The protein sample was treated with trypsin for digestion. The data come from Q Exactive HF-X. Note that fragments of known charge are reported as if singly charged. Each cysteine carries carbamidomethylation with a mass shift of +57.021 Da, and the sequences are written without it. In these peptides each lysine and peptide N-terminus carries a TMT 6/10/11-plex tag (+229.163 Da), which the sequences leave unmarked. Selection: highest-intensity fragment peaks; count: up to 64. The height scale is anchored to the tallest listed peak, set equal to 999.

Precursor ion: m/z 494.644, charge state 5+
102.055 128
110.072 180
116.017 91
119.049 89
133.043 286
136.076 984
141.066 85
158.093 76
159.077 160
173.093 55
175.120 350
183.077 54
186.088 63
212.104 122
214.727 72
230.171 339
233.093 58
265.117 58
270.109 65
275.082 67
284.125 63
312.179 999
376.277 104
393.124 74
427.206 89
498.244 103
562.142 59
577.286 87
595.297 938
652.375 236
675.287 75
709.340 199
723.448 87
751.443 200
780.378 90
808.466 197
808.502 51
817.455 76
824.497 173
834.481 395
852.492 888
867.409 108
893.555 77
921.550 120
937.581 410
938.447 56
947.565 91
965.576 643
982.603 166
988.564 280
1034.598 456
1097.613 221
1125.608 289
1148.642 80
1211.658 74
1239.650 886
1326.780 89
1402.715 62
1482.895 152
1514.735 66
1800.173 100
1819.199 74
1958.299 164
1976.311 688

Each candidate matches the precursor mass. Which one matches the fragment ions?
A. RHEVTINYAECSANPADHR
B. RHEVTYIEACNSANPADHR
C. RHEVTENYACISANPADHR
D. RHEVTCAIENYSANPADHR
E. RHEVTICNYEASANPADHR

Answer: E
Matching the b and y ions to the spectrum gives 12 for A, 11 for B, 11 for C, 11 for D and 16 for E.

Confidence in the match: very high, 99%
Fragment assignments: {"y1+": 175.120, "y2+": 312.179, "y3+": 427.206, "y4+": 498.244, "y5+": 595.297, "y6+": 709.340, "y7+": 780.378, "y8+": 867.409, "y9+": 938.447, "b3+": 652.375, "b4+": 751.443, "b5+": 852.492, "b6+": 965.576, "b7+": 1125.608, "b8+": 1239.650, "b9+": 1402.715, "y1-NH3+": 158.093, "y5-H2O+": 577.286, "b5-H2O+": 834.481, "b6-H2O+": 947.565, "b10-NH3+": 1514.735, "a4+": 723.448, "a5+": 824.497, "a6+": 937.581, "a7+": 1097.613, "a8+": 1211.658, "int(AS-H2O)": 141.066, "int(AS)": 159.077, "int(AN)": 186.088, "int(NP)": 212.104, "int(CN)": 275.082, "int(PAD)": 284.125, "imm(E)": 102.055, "imm(H)": 110.072, "imm(C(cam))": 133.043, "imm(Y)": 136.076, "tag ion": 230.171}